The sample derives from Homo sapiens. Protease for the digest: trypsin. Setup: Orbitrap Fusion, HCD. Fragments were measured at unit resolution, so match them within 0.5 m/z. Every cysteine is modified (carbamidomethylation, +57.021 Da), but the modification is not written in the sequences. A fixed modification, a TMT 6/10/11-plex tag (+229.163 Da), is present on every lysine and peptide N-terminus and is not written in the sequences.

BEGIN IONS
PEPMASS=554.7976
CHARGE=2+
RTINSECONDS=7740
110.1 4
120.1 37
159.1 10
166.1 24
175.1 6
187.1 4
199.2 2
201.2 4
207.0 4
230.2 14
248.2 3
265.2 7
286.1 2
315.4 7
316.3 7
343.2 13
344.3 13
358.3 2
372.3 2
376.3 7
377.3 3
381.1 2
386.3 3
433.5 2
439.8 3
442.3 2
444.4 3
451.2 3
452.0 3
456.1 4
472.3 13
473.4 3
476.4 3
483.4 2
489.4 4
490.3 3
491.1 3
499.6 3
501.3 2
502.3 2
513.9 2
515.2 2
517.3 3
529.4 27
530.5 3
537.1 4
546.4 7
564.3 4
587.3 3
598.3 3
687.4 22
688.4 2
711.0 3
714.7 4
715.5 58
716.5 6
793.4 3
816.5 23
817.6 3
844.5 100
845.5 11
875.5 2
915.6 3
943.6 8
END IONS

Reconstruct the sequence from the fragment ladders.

Taking the precursor at m/z 554.7976 with its charge of 2+, we get a neutral mass of 1107.581 Da.

Reading the b ions from the N-terminus, with a proton (1.007) as the start:
b1 343.2: +342.2 = L/I with the terminal +229.16
b2 472.3: +129.1 = E
b3 529.4: +57.1 = G
b4 715.5: +186.1 = W
b5 844.5: +129.0 = E
b6 943.6: +99.1 = V
Beyond the last b ion, up to the whole peptide (MH+, less water): 147.0 = F

Matched to LEGWEVF, 1107.580 Da calc. The mass differences alone cannot distinguish L from I.

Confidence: high
What each peak is: 166.1 y_1, 265.2 y_2, 343.2 b_1, 472.3 b_2, 529.4 b_3, 715.5 b_4, 844.5 b_5, 943.6 b_6, 376.3 y_3-H2O, 315.4 a_1, 444.4 a_2, 501.3 a_3, 687.4 a_4, 816.5 a_5, 915.6 a_6, 120.1 imm(F), 159.1 imm(W), 473.4 b_2 isotope, 530.5 b_3 isotope, 716.5 b_4 isotope, 845.5 b_5 isotope